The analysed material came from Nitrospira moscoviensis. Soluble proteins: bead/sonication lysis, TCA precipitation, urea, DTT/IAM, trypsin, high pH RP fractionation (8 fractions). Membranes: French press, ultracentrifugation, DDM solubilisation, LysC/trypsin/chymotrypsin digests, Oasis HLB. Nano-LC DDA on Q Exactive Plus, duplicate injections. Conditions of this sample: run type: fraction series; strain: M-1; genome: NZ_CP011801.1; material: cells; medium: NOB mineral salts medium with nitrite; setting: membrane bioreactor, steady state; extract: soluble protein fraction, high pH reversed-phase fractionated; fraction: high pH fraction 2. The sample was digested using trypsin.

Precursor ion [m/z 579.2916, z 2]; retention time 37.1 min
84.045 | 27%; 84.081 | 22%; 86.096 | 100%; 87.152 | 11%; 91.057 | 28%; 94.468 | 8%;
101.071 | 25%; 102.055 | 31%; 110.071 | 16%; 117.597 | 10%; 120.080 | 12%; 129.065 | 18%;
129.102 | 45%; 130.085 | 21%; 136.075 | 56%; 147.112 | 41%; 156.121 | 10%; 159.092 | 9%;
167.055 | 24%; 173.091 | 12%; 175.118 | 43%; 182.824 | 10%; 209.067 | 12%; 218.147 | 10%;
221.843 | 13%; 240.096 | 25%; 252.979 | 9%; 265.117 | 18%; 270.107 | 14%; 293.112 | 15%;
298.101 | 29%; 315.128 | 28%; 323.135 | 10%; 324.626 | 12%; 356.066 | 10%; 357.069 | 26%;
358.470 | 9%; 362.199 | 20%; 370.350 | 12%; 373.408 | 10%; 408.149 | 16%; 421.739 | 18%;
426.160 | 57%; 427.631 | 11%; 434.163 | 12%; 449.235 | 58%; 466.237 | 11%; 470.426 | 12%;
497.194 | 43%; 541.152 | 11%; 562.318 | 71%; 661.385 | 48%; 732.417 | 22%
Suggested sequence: (-17.03)-QGEQAVLSSGAK - 99%
PTMs: cyclisation to pyroglutamate on the N-terminus | Precursor error: -3.3 ppm | Protein match: dTDP-4-dehydrorhamnose reductase (rfbD, A0A0K2GG00) | Residues: 128-139 | Protein's organism: Nitrospira moscoviensis
What each peak is: 84.045 is a1+, 84.081 is Imm-K-NH3, 86.096 is Imm-L/I, 101.071 is Imm-Q, 102.055 is Imm-E, 129.065 is int(GA), 129.102 is y1-H2O+, 130.085 is y1-NH3+, 147.112 is y1+, 218.147 is y2+, 270.107 is a3+, 298.101 is b3+, 315.128 is int(GEQ), 362.199 is y4+, 408.149 is b4-H2O+, 421.739 is y9-H2O++, 426.160 is b4+, 449.235 is y5+, 497.194 is b5+, 562.318 is y6+, 661.385 is y7+, 732.417 is y8+